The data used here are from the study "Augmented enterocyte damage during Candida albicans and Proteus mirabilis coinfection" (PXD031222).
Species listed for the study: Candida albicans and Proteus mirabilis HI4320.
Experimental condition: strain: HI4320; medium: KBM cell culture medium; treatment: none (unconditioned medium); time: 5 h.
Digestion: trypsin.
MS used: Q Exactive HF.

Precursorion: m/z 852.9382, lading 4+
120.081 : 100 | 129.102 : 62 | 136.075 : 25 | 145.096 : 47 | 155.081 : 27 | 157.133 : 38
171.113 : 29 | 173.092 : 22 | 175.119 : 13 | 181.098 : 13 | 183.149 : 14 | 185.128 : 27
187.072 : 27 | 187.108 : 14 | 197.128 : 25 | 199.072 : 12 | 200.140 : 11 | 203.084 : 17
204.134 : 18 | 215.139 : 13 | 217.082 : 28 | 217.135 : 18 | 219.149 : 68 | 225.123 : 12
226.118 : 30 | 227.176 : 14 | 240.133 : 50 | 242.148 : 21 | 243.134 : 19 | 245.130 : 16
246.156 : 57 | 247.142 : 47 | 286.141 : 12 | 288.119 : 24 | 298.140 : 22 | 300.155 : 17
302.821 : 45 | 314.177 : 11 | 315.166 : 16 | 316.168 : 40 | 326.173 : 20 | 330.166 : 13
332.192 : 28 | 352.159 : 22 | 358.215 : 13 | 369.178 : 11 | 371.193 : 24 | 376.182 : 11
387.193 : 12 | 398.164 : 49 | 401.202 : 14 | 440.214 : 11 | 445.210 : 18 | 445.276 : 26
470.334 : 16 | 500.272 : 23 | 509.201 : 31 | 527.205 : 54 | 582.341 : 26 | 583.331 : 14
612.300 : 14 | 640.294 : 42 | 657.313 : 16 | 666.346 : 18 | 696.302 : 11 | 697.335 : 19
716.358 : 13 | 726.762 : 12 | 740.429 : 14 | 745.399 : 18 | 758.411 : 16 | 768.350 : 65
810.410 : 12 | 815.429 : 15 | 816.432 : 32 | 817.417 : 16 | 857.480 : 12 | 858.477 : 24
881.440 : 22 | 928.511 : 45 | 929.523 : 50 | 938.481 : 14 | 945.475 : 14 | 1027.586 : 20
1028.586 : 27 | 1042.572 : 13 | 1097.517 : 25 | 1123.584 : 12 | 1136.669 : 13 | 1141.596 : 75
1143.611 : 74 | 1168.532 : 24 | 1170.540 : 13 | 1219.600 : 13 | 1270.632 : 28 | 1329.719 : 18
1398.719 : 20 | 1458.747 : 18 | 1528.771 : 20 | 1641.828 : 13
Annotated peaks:
* 129.102 = y1-H2O+
* 136.075 = immonium Y
* 145.096 = a2+
* 155.081 = b2-H2O+
* 173.092 = b2+
* 187.108 = y2-NH3+
* 204.134 = y2+
* 242.148 = a3+
* 315.166 = y3-NH3+
* 332.192 = y3+
* 445.276 = y4+
* 582.341 = y5+
* 745.399 = y6+
* 816.432 = y7+
* 945.475 = y8+
* 1123.584 = y10-H2O+
* 1141.596 = y10+
* 1270.632 = y11+
* 1398.719 = y12+
Potential peptides:
- TAPGAGDEIQLTDAIAMLIEKEPVEAYHLQGK, high
Mods: none
Formula: C150H242N38O50S
Calculated monoisotopic mass: 3407.7283 Da
Error: -1.3 ppm
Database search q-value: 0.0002
Precursor neutral mass: 3407.724 Da
Order not shown by the fragments: T1-A2, P3-E20, P23-V24, G31-K32
Further peaks fit a co-eluting peptide: FVESVDVAVNLGIDAR/2 at m/z 852.45, with y1+ 175.119, y2+ 246.156, b2+ 247.142, y7+ 758.411, y8+ 857.480, y10+ 1027.586, b14+ 1458.747